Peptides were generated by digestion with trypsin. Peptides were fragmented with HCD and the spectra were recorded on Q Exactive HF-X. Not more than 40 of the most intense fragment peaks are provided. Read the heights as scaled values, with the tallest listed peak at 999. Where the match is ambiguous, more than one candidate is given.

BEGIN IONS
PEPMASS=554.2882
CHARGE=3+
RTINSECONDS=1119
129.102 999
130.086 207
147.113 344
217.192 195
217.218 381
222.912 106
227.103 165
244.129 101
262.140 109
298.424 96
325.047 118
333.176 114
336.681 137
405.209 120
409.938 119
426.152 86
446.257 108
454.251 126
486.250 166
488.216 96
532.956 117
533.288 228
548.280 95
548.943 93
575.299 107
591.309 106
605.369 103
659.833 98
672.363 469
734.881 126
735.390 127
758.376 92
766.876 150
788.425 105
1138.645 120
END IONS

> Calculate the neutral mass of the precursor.
Subtract 1.00728 from the m/z and multiply the result by 3: 1659.843 Da.

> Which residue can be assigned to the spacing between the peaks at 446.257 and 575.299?
Delta = 129.042; match: glutamate (E) (residue mass 129.043).

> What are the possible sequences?
KDVHM[Oxidation]PKHPELADK
Confidence in the match: 99%
Lower-ranked matches: none found

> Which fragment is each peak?
mz,ion
147.113,y1+
262.140,y2+
333.176,y3+
446.257,y4+
575.299,y5+
672.363,y6+
336.681,y6++
405.209,y7++
591.309,y10++
659.833,y11++
766.876,y13++
244.129,b2+
129.102,y1-H2O+
130.086,y1-NH3+
734.881,y13-CH4SO++
758.376,y13-NH3++
227.103,b2-NH3+
486.250,b8-H2O++
532.956,p-CH4SO+++
548.280,p-H2O+++